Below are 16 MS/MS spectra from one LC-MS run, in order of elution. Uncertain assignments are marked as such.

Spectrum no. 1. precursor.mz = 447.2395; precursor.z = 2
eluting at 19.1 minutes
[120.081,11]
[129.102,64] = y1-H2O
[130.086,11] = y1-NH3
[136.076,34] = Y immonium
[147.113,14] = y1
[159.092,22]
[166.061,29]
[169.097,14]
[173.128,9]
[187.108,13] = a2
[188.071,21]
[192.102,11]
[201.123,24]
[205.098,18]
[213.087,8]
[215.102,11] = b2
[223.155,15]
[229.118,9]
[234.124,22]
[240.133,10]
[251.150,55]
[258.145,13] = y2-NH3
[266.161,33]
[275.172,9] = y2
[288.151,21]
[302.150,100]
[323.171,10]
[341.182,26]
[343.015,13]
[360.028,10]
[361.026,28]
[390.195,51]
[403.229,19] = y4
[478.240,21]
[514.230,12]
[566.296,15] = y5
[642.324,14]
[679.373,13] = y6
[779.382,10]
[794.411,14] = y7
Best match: VDLYGAQK
Confidence in the match: 99%

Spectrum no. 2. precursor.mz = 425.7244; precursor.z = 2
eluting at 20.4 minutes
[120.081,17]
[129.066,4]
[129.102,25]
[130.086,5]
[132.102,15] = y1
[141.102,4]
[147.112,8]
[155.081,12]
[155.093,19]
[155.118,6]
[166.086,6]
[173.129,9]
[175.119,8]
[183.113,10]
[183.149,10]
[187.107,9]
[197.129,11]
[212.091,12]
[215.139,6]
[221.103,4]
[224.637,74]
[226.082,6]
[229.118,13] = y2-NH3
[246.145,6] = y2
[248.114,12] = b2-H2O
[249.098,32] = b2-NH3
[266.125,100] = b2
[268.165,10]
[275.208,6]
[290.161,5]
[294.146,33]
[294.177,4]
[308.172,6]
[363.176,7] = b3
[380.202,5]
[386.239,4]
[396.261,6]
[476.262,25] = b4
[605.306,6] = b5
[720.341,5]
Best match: HQPIENL
Confidence in the match: 98%

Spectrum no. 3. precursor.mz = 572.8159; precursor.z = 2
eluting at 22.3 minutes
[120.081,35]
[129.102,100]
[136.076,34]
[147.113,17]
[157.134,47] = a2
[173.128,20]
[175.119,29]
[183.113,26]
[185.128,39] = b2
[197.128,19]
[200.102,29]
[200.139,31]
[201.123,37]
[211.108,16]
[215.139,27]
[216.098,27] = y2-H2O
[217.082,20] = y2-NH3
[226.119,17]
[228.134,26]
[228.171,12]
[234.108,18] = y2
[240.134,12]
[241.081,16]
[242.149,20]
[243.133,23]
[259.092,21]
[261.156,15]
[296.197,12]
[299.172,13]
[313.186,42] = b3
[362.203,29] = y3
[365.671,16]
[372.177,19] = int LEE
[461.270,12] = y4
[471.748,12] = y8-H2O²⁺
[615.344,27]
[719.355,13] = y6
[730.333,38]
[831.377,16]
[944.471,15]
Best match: IAQLEEVKQS
Confidence in the match: 99%

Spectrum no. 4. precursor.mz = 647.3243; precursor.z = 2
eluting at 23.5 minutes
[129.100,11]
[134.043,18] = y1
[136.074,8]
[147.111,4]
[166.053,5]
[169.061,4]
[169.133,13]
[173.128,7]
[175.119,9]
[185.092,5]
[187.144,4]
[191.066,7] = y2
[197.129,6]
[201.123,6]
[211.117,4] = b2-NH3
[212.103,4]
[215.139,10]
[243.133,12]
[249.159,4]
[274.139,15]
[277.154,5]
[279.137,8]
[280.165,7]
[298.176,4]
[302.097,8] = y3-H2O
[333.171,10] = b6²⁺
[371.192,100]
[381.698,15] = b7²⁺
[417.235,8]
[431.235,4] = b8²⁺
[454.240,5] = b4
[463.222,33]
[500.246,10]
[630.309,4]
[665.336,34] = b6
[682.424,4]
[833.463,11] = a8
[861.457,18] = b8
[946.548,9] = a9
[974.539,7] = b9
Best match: ARPEPNPVIEGD
Confidence in the match: 99%

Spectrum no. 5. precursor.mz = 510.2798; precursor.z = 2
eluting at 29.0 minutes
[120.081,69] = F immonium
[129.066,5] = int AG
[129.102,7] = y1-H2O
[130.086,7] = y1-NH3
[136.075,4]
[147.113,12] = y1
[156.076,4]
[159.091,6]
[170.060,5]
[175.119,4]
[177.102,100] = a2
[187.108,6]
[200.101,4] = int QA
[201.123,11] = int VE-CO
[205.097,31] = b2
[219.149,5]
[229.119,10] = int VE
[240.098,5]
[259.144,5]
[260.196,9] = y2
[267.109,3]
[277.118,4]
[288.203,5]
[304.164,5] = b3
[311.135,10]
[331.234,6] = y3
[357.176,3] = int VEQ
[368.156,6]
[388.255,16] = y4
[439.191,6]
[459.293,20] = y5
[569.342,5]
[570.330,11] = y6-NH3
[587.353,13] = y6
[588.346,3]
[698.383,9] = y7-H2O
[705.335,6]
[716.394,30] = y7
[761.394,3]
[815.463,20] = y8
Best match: GFVEQAGALK
Confidence in the match: 99%

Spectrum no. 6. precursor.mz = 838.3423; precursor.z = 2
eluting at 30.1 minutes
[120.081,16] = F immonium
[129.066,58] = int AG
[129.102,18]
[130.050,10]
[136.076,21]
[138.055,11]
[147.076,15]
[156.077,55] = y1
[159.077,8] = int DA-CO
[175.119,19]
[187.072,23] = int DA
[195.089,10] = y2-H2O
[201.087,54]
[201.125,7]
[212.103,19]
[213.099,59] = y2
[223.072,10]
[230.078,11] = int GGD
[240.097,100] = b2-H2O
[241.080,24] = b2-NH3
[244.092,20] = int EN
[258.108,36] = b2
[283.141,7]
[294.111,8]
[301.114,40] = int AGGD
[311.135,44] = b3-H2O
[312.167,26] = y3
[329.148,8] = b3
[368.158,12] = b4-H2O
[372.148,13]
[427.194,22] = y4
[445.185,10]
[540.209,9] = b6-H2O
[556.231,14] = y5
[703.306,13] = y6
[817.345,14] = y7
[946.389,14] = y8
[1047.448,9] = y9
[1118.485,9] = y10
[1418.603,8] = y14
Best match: EQAGGDATENFEDVGH
Confidence in the match: 99%

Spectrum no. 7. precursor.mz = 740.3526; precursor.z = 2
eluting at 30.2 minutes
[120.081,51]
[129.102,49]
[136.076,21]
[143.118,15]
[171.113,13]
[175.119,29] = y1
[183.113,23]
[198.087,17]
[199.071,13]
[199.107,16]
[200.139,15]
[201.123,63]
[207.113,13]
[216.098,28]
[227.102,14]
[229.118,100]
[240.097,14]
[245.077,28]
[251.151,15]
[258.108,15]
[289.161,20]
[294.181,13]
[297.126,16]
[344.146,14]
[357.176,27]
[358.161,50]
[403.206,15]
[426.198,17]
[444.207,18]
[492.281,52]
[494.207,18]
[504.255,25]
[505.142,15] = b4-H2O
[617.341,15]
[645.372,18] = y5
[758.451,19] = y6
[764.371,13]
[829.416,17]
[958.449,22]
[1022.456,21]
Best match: EMM[Oxidation]DAQLTLQQR
Confidence in the match: 35%
Close rivals: something else [65%]

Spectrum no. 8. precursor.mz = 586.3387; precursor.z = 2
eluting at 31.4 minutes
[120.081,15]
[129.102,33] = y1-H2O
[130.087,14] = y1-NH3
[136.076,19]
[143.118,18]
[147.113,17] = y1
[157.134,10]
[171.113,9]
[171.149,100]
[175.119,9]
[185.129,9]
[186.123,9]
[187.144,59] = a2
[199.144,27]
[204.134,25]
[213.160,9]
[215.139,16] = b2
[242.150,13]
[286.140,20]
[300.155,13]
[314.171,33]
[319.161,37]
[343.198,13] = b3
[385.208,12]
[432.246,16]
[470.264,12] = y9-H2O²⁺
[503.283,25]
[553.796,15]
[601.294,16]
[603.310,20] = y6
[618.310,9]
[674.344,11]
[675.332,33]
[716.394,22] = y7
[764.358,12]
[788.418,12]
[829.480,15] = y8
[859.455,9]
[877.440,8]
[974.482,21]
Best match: TLQILAQEGAK
Confidence in the match: 98%

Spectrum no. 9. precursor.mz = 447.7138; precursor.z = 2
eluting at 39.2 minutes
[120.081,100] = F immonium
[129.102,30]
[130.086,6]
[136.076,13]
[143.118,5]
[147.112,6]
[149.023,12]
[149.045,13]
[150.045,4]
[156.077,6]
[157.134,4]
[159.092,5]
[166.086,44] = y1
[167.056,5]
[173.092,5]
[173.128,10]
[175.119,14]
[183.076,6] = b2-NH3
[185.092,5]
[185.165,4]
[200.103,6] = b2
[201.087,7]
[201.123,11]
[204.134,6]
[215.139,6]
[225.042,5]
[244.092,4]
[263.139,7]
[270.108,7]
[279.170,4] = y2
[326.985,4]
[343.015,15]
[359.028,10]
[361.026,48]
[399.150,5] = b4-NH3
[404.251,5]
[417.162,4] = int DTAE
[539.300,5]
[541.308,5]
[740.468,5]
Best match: AQDTAELF
Confidence in the match: 25%
Close rivals: something else [75%]

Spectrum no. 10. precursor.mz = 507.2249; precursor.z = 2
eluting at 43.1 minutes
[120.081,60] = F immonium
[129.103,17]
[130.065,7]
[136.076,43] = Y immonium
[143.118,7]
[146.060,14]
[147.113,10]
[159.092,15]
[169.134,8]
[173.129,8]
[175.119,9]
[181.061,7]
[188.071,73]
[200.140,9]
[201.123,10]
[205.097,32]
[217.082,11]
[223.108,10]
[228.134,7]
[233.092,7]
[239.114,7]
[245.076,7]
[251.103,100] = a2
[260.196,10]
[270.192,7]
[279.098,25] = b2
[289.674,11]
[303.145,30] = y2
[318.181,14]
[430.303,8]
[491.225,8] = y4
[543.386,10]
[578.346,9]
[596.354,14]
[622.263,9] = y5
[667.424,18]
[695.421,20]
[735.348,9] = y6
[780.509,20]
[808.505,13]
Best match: DYLMSTHF
Confidence in the match: 70%
Close rivals: something else [30%]

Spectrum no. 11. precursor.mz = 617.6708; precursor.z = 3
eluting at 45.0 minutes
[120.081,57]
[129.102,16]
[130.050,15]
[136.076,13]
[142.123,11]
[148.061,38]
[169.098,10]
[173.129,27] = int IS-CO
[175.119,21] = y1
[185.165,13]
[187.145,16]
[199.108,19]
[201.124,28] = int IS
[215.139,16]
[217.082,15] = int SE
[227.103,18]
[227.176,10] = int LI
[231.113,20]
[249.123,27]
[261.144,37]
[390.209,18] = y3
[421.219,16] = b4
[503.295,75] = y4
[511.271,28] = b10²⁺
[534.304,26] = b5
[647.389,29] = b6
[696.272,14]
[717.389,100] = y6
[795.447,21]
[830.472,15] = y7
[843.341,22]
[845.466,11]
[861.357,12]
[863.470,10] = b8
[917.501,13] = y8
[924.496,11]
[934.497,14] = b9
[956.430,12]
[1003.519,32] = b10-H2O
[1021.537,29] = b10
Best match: SPVHLISEASLVDLNTR
Confidence in the match: 99%

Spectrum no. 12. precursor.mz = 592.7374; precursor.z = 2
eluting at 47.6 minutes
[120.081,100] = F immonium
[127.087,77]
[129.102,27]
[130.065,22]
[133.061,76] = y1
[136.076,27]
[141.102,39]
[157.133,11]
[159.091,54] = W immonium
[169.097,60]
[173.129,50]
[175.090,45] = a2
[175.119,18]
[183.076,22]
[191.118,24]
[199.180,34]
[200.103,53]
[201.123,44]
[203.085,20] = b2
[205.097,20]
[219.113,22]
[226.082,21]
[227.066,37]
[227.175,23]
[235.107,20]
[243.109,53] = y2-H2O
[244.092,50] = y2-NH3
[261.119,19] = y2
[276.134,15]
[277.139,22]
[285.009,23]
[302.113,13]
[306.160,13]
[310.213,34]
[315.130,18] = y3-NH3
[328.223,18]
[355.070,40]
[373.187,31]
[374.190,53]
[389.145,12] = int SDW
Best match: AMDSDWFAQN
Confidence in the match: 60%
Close rivals: something else [40%]

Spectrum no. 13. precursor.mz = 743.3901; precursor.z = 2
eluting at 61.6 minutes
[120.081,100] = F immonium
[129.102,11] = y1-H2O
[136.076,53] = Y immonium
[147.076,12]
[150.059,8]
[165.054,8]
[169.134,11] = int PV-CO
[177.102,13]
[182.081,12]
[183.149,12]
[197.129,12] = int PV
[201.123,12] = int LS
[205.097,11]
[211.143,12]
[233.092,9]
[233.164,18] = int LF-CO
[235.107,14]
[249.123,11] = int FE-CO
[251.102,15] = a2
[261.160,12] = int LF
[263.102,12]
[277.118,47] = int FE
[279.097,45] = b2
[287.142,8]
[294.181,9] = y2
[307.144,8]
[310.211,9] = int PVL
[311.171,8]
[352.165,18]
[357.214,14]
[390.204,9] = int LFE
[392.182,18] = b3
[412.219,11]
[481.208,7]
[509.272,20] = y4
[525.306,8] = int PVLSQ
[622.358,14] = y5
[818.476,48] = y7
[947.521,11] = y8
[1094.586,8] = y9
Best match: YDLFEPVLSQFK
Confidence in the match: 90%

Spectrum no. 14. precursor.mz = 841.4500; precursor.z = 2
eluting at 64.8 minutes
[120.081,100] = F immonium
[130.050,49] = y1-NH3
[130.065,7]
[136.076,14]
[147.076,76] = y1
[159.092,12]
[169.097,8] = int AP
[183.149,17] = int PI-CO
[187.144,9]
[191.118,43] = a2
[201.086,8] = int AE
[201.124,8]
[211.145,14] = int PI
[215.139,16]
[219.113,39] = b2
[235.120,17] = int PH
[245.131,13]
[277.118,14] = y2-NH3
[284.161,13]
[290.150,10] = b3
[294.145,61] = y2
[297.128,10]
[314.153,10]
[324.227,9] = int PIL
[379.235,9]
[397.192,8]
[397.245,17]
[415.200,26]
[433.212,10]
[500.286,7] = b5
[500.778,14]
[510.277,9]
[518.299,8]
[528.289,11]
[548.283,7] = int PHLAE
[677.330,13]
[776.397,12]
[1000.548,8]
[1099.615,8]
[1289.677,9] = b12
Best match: AFAPILPHLAEEVFQ
Confidence in the match: 70%
Close rivals: something else [30%]

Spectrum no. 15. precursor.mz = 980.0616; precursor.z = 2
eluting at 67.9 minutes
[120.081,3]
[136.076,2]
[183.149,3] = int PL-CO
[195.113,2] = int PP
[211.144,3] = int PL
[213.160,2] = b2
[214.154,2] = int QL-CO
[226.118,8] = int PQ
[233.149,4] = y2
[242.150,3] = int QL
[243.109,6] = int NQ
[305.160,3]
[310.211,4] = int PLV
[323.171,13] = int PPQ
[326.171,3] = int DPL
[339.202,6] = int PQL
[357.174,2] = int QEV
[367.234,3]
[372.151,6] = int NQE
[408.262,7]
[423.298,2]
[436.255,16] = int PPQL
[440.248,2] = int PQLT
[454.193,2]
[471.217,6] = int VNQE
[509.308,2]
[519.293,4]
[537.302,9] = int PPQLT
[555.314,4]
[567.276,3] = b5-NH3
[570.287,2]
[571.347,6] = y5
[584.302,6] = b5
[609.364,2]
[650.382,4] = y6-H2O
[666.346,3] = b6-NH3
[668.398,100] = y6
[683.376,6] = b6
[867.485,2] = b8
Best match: LVNQEVLADPLVPPQLTI
Confidence in the match: 90%

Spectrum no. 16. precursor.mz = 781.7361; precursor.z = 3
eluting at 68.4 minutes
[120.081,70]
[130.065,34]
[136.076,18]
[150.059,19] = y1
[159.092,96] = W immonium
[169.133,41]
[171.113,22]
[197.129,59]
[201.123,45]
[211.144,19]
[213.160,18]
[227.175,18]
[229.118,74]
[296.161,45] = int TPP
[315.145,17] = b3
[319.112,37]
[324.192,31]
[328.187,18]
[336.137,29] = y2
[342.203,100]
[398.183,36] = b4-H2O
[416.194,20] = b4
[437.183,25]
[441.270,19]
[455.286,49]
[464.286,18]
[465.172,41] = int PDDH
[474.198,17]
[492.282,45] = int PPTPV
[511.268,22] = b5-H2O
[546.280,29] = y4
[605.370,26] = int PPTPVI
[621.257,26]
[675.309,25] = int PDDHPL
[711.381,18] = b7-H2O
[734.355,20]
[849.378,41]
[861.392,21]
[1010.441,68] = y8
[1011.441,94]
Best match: AGWTIVTPPTPVIPDDHPLWM
Confidence in the match: 90%

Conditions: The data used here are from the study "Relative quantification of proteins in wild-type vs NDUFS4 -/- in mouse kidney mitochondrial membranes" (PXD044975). The biological material was derived from Mus musculus. Sample details: material: kidney mitochondrial membranes; genotype: Ndufs4 knockout (-/-); health: Leigh syndrome model; time: age 4-5 weeks. The enzyme used for digestion was trypsin. The mass spectrometer used was Q Exactive HF, with HCD as the fragmentation method.